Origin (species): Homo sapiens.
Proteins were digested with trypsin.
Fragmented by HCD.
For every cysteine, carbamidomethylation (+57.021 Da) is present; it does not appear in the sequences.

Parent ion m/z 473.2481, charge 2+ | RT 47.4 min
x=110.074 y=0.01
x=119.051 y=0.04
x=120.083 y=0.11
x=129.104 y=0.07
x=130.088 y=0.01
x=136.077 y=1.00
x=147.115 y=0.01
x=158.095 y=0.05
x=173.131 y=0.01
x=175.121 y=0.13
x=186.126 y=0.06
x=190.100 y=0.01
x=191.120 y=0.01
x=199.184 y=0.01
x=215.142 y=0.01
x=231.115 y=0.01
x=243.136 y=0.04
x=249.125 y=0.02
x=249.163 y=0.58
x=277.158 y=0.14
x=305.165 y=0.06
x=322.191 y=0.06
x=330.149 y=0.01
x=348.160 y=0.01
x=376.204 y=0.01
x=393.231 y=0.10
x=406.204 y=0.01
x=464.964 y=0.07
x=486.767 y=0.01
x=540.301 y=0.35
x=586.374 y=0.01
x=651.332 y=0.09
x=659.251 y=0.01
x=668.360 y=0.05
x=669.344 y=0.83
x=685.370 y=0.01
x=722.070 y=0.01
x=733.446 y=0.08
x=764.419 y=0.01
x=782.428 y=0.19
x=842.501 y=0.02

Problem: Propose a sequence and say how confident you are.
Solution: YLQ(deam)FAFR [0.99]

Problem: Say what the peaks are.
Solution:
136.077 → immonium Y
669.344 → y5
249.163 → a2
540.301 → y4
782.428 → y6
277.158 → b2
175.121 → y1
120.083 → immonium F
393.231 → y3
322.191 → y2
305.165 → y2-NH3
158.095 → y1-NH3
243.136 → int LQ(deam)
376.204 → y3-NH3
215.142 → int LQ(deam)-CO
348.160 → int Q(deam)FA
406.204 → b3

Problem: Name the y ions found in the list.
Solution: y1, y2, y3, y4, y5 and y6.

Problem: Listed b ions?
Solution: b2 and b3.

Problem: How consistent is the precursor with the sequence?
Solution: A theoretical m/z of 473.2451 puts the error at +6.4 ppm.

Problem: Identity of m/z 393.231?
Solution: For m/z 393.231, the assignment is y3: the last 3 residues (AFR), charge 1+.